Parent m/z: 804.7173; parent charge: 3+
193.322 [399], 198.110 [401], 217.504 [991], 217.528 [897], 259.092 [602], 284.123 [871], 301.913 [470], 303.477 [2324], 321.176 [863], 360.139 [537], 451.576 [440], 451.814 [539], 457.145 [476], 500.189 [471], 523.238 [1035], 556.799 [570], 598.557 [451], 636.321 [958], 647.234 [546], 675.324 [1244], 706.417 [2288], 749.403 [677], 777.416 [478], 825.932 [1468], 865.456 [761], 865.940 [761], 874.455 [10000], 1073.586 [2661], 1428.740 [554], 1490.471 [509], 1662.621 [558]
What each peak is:
* 321.176 = y3 +SSK
* 523.238 = y5 +SD
* 636.321 = y6 +I
* 749.403 = y7 +L
* 1073.586 = y10 +PNL
* 825.932 = y15++
* 874.455 = y16++ +P
* 865.456 = y16-H2O++
* 865.940 = y16-NH3++
* 284.123 = b3-H2O
* 647.234 = b6-H2O
* 259.092 = int(EE)
* 360.139 = int(TEE)
* 675.324 = int(PPNQTH)
Sequence: ATEESM[Oxidation]PPNQTHPNLLISDSSK [90%]
PTMs: oxidation on M6
Molecular formula: C100H162N28O39S
Monoisotopic mass: 2411.1275 Da
Precursor mass error: +1.1 ppm
Matched intensity: 64%
Bonds covered: 7 of 21
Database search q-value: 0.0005
Source protein: Eukaryotic translation initiation factor 4G1, isoform B (eIF4G1, A8DZ29)
Residues: 626-647
Measured neutral mass: 2411.130 Da
Residues whose order the peaks leave open: A1-M6, P8-H12, P13-L15, S18-D19, S20-K22

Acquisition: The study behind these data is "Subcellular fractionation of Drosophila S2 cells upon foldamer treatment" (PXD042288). This sample is of Drosophila melanogaster origin. Sample conditions: material: cultured cells; medium: Schneider's Drosophila medium; time: 48 h. Protease for the digest: trypsin. Note that the data were acquired on Q Exactive HF with HCD fragmentation.